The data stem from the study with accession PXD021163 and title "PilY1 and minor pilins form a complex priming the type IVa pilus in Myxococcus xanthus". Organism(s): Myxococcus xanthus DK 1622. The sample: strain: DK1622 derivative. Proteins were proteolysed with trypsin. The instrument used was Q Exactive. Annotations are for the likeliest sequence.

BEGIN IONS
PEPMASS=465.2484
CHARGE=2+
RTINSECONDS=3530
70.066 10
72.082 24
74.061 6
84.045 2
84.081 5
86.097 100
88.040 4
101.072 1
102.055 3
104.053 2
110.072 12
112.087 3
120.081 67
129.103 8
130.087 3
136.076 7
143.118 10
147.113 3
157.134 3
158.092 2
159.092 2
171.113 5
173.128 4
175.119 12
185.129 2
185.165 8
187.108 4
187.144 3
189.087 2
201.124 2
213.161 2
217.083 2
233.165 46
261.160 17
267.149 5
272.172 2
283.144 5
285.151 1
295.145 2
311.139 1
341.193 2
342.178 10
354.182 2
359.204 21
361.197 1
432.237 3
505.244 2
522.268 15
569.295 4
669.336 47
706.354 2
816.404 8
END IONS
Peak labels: 175.119 = y1 +R, 359.204 = y3 +PS, 522.268 = y4 +Y, 669.336 = y5 +F, 816.404 = y6 +F, 261.160 = b2 +LF, 158.092 = y1-NH3, 341.193 = y3-H2O, 342.178 = y3-NH3, 505.244 = y4-NH3, 233.165 = a2, 267.149 = FF-CO internal, 283.144 = FY-CO internal, 295.145 = FF internal, 311.139 = FY internal, 70.066 = P immonium, 86.097 = L/I immonium, 112.087 = R-NH3 immonium, 120.081 = F immonium, 136.076 = Y immonium
Peptide candidates:
* LFFYPSR: 0.99
Calculated mass: 928.4807 Da | Explained intensity: 74% | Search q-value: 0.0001 | Taxon: Myxococcus xanthus | Precursor neutral mass: 928.482 Da | Order not shown by the fragments: P5-S6